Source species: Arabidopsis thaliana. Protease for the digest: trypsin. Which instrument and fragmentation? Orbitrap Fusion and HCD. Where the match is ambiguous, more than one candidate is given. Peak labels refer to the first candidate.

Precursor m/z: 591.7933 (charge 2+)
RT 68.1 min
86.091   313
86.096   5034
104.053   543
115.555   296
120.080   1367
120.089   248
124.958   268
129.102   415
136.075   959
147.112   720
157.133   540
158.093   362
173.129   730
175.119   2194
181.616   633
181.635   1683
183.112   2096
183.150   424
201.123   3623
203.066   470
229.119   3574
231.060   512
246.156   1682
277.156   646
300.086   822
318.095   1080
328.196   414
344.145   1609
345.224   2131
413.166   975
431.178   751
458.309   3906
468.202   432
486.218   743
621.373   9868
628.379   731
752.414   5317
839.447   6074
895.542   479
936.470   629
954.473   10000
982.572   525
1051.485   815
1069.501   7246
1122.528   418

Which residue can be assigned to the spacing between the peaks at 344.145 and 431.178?
Observed difference: 87.033. Matching residue: serine (S). Residue mass: 87.032.

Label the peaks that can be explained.
86.10 -> L/I immonium, 104.05 -> M immonium, 136.08 -> Y immonium, 158.09 -> y1-17, 175.12 -> y1, 201.12 -> a2, 203.07 -> int DS, 229.12 -> b2, 231.06 -> int DD, 246.16 -> y2, 277.16 -> int YL, 318.10 -> int DDS, 328.20 -> y3-17, 344.15 -> b3, 345.22 -> y3, 413.17 -> b4-18, 431.18 -> b4, 458.31 -> y4, 621.37 -> y5, 752.41 -> y6, 839.45 -> y7, 936.47 -> y8-18, 954.47 -> y8, 1051.49 -> y9-18, 1069.50 -> y9

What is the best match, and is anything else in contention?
{"LDDSMYLVAR": 0.99}